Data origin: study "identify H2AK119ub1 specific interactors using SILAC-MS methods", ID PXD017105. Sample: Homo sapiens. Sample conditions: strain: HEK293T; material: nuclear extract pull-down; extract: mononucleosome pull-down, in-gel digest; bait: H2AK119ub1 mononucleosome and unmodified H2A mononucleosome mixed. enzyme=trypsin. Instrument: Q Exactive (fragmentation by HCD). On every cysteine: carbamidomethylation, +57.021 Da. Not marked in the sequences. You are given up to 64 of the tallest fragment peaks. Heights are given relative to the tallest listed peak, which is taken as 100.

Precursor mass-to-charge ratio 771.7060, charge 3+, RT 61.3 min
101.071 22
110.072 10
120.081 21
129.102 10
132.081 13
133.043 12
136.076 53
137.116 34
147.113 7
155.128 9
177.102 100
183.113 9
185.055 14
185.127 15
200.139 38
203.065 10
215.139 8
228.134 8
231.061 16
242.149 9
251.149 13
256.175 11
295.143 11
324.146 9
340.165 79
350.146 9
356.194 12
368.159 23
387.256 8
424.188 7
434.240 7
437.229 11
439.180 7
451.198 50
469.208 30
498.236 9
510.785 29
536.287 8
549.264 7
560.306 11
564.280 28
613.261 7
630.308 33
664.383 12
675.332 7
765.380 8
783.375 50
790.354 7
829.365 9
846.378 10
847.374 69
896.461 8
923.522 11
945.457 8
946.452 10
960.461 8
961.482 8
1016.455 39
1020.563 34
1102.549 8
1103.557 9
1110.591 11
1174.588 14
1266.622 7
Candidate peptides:
#1 DDGCCLWHLK(+8.01)PPSCPLLTK(+8.01) 50%
Fragment matches: {"110.07": "imm H", "133.04": "imm C(cam)", "137.12": "y1-H2O", "155.13": "y1", "203.07": "a2", "231.06": "b2", "256.18": "y2", "510.79": "y9^2", "1020.56": "y9"}